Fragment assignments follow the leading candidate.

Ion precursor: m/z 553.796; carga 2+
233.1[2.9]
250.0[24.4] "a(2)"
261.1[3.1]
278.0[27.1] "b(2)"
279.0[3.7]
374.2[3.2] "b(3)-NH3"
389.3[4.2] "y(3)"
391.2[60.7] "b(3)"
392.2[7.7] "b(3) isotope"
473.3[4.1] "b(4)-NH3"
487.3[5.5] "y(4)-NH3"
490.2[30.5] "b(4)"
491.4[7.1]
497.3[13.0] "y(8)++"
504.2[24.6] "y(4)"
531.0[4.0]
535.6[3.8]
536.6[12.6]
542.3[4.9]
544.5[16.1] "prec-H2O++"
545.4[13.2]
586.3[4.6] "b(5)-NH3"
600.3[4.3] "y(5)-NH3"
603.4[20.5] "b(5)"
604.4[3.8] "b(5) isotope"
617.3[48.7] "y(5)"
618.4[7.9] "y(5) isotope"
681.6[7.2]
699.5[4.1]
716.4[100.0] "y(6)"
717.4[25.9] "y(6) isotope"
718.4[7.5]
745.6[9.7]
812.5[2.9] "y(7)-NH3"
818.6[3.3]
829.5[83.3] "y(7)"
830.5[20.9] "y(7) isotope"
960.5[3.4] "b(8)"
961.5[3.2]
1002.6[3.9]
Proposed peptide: NYIVLDQNK
Chance of being right: 99%
Modifications: none
Calculated monoisotopic mass: 1105.5768 Da
Cleavages seen: 7 of 8
Protein's organism: Clostridioides difficile
Observed mass: 1105.577 Da
Order not shown by the fragments: Q7-N8

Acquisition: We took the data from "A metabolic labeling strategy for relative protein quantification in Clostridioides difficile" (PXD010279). The biological material was derived from Clostridioides difficile 630. Recorded for this sample: strain: 630Δerm; material: cells; extract: cytosolic protein fraction; medium: brain heart infusion (BHI) complex medium; time: late exponential phase; internal standard: 15N-labelled cells grown on 15N-CDCM. Digestion was done with trypsin. Measured on LTQ Orbitrap Velos (CID). MS2 resolution: low (0.5 m/z tolerance).